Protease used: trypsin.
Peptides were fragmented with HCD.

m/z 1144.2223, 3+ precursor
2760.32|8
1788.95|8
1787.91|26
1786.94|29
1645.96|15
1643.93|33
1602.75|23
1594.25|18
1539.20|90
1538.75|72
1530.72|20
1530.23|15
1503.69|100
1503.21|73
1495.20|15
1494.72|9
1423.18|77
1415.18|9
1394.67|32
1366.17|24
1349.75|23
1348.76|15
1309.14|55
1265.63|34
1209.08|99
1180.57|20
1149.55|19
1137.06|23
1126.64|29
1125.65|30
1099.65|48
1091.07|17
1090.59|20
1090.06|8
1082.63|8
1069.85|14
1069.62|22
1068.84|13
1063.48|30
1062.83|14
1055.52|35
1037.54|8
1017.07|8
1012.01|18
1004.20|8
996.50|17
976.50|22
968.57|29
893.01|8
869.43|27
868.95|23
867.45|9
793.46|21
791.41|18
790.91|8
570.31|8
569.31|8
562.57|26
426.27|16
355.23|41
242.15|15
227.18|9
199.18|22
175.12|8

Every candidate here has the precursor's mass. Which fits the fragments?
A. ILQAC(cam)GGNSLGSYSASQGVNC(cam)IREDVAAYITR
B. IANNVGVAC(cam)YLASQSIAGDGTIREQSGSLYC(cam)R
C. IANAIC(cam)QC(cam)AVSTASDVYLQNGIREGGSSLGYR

Option A, ILQAC(cam)GGNSLGSYSASQGVNC(cam)IREDVAAYITR.

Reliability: confident, 99%
Ions assigned: y1+ = 175.12 | a2+ = 199.18 | b2+ = 227.18 | internal LQ = 242.15 | b3+ = 355.23 | b4+ = 426.27 | y13++ = 790.91 | y7+ = 793.46 | y15++ = 868.95 | y17++ = 976.50 | b10-H2O+ = 996.50 | y18++ = 1012.01 | y9+ = 1037.54 | y19++ = 1055.52 | y30+++ = 1068.84 | y20++ = 1137.06 | y21++ = 1180.57 | y22++ = 1209.08 | y23++ = 1265.63 | y24++ = 1309.14 | y25++ = 1366.17 | y26++ = 1394.67 | y27++ = 1423.18 | y28++ = 1503.21 | y30-NH3++ = 1594.25 | y30++ = 1602.75